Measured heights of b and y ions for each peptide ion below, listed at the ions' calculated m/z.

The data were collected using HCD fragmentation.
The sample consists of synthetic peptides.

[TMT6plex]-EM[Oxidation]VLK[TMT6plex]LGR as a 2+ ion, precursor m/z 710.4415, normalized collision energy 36
[
175.1190   79 "y(1)"
232.1404   20 "y(2)"
345.2245   27 "y(3)"
351.7448   3 "y(4) 2+"
359.2128   100 "b(1)"
408.2869   21 "y(5) 2+"
457.8211   15 "y(6) 2+"
506.2482   12 "b(2)"
531.3387   14 "y(7) 2+"
538.3329   10 "b(5) 2+"
594.8749   14 "b(6) 2+"
605.3166   12 "b(3)"
623.3857   16 "b(7) 2+"
718.4007   9 "b(4)"
815.5665   66 "y(5)"
914.6348   48 "y(6)"
1061.6703   12 "y(7)"
1075.6586   8 "b(5)"
1245.7642   19 "b(7)"
]

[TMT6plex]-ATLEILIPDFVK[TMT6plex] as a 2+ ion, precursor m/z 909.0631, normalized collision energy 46
[
301.2073   30 "b(1)"
376.2757   28 "y(1)"
402.2550   38 "b(2)"
475.3441   8 "y(2)"
515.3391   26 "b(3)"
622.4125   14 "y(3)"
644.3817   100 "b(4)"
737.4395   2 "y(4)"
757.4657   33 "b(5)"
834.4922   11 "y(5)"
870.5498   10 "b(6)"
]

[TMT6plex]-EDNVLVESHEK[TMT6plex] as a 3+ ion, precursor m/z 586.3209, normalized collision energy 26
[
321.6923   58 "y(3) 2+"
359.2128   2 "b(1)"
365.2083   87 "y(4) 2+"
376.2757   58 "y(1)"
429.7296   35 "y(5) 2+"
474.2397   11 "b(2)"
479.2638   27 "y(6) 2+"
505.3183   90 "y(2)"
535.8058   6 "y(7) 2+"
588.2827   16 "b(3)"
626.8222   32 "b(9) 2+"
642.3773   60 "y(3)"
687.3511   66 "b(4)"
691.3435   60 "b(10) 2+"
699.8749   3 "y(10) 2+"
729.4092   44 "y(4)"
800.4351   100 "b(5)"
858.4518   40 "y(5)"
899.5035   40 "b(6)"
957.5203   16 "y(6)"
1028.5461   48 "b(7)"
1070.6044   2 "y(7)"
1115.5781   32 "b(8)"
]

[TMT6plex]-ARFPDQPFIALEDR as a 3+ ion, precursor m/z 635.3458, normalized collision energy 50
[
175.1190   90 "y(1)"
229.1579   45 "b(2) 2+"
290.1459   34 "y(2)"
301.2073   18 "b(1)"
302.6920   5 "b(3) 2+"
351.2184   8 "b(4) 2+"
408.7319   100 "b(5) 2+"
419.1885   7 "y(3)"
457.3084   9 "b(2)"
472.7612   28 "b(6) 2+"
521.2876   18 "b(7) 2+"
532.2725   7 "y(4)"
594.8218   12 "b(8) 2+"
603.3097   17 "y(5)"
651.3638   3 "b(9) 2+"
701.4296   4 "b(4)"
716.3937   12 "y(6)"
816.4565   33 "b(5)"
863.4622   8 "y(7)"
944.5151   9 "b(6)"
960.5149   7 "y(8)"
1088.5735   2 "y(9)"
1188.6364   2 "b(8)"
1300.6532   2 "y(11)"
]

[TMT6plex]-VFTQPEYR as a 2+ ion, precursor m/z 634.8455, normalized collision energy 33
[
175.1190   30 "y(1)"
329.2386   37 "b(1)"
338.1823   100 "y(2)"
476.3070   13 "b(2)"
564.2776   10 "y(4)"
577.3547   13 "b(3)"
692.3362   7 "y(5)"
705.4133   53 "b(4)"
793.3839   10 "y(6)"
931.5087   63 "b(6)"
940.4523   37 "y(7)"
]